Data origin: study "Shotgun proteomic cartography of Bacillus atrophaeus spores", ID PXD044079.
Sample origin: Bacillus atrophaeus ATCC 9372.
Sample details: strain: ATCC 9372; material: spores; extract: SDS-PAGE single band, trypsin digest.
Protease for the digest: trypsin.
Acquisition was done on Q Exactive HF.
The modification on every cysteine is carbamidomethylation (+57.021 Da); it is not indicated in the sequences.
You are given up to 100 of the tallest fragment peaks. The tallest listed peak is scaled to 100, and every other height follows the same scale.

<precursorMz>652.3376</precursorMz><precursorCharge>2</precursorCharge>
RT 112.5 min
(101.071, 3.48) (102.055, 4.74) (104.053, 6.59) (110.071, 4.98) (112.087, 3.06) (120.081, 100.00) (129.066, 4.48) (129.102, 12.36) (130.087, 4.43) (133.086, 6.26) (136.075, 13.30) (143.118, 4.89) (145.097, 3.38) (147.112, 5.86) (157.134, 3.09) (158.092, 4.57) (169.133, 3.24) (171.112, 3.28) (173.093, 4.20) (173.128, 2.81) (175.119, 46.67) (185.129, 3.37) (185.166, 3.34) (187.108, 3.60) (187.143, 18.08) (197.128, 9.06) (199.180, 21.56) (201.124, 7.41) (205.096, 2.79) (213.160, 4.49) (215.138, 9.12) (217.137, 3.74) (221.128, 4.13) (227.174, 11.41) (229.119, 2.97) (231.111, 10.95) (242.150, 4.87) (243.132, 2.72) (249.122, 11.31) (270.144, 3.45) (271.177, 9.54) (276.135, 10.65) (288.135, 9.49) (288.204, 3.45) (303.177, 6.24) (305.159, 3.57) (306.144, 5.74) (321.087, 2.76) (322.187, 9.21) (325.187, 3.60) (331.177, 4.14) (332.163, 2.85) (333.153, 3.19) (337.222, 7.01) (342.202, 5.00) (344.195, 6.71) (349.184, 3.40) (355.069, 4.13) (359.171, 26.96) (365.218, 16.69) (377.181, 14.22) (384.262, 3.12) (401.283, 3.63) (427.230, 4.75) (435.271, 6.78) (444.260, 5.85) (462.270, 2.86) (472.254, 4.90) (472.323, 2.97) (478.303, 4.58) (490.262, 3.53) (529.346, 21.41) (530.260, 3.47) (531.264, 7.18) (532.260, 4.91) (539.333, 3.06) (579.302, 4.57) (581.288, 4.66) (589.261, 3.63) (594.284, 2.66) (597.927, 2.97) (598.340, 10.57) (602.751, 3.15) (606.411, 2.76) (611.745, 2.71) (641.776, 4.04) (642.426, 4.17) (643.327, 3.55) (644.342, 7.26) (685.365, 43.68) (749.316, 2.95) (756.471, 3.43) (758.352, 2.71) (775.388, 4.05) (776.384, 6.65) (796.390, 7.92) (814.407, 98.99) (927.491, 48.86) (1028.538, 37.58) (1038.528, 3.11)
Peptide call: AGFTIESYLFR (very strong, 99%)
Modifications: none
Molecular formula: C62H90N14O17
Monoisotopic mass: 1302.6608 Da
Precursor mass error: -0.1 ppm
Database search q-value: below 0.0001
Observed mass: 1302.661 Da
Order not fixed by the main ion series: A1-G2, S7-Y8
Labelled peaks: y(1)+ = 175.119, y(2)+ = 322.187, y(3)+ = 435.271, y(5)+ = 685.365, y(6)+ = 814.407, y(7)+ = 927.491, y(8)+ = 1028.538, b(2)+ = 129.066, b(3)+ = 276.135, b(4)+ = 377.181, b(5)+ = 490.262, y(1)-NH3+ = 158.092, y(2)-NH3+ = 305.159, y(6)-H2O+ = 796.390, y(9)-H2O++ = 579.302, b(4)-H2O+ = 359.171, b(5)-H2O+ = 472.254, a(2)+ = 101.071, a(4)+ = 349.184, a(5)+ = 462.270, parent-H2O++ = 643.327, internal TI-CO = 187.143, internal TI-H2O = 197.128, internal GF = 205.096, internal TI = 215.138, internal FT-CO = 221.128, internal FT-H2O = 231.111, internal IE = 243.132, internal FT = 249.122, internal GFT-H2O = 288.135, internal GFT = 306.144, Imm-E = 102.055, Imm-R-NH3 = 112.087, Imm-F = 120.081, Imm-Y = 136.075